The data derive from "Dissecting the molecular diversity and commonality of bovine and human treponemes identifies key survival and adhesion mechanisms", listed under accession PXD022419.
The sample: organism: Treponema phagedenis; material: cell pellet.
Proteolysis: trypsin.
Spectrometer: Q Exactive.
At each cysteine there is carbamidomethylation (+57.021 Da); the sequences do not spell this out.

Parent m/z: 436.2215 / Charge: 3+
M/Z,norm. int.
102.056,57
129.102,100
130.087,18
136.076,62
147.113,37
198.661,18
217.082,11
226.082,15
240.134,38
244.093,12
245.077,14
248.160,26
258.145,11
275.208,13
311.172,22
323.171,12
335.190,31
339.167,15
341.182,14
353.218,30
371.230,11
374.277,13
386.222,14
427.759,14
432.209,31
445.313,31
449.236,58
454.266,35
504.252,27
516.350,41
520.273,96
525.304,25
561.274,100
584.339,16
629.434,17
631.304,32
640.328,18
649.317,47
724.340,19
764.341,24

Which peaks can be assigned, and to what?
* 102.056 = a1
* 129.102 = y1-H2O
* 130.087 = y1-NH3
* 147.113 = y1
* 217.082 = internal DE-CO
* 240.134 = b2-H2O
* 245.077 = internal DE
* 248.160 = y2
* 258.145 = b2
* 335.190 = y3
* 353.218 = b3-H2O
* 371.230 = b3
* 432.209 = y4-NH3
* 449.236 = y4
* 454.266 = b4-H2O
* 520.273 = y5
* 525.304 = b5-H2O
* 631.304 = y6-H2O
* 640.328 = b6-H2O
* 649.317 = y6
* 764.341 = y7

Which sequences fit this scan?
1. EKITADEANSTK: almost certain
Further peaks fit a co-eluting peptide: ENLAAVKK, charge 2, m/z 436.76; its peaks: b2 244.093, y2 275.208, y3 374.277, y4 445.313, y5 516.350, y6 629.434